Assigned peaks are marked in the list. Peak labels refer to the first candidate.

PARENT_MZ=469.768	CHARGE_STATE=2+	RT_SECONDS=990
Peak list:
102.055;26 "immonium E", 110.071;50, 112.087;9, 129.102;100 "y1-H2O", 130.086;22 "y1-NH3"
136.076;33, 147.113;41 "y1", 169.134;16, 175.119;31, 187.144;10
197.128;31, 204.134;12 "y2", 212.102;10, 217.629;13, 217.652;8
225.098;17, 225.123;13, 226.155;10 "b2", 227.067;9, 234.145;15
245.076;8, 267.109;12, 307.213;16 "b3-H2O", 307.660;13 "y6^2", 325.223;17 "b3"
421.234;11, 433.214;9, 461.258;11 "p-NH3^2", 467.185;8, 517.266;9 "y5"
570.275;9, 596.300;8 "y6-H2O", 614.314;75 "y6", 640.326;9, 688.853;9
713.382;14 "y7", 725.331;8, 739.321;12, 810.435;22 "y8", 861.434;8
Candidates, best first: {"KPVPPSEGK": 0.99}
PTMs: none
Chemical formula: C42H71N11O13
Calculated mass: 937.5233 Da
Matched intensity: 52%
Cleavages seen: 6 of 8
From protein: Bcl-2-like protein 13 (BCL2L13, Q9BXK5)
Position in protein: 432-440
Protein's organism: Homo sapiens
Order taken from the database: P5-E7

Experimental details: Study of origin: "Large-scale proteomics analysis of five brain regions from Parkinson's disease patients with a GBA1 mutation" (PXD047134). Sample source (organism): Homo sapiens. Sample conditions: material: brain tissue; clinical group: idiopathic Parkinson's disease. Digestion protease: trypsin. Spectra were recorded on Q Exactive HF using HCD fragmentation.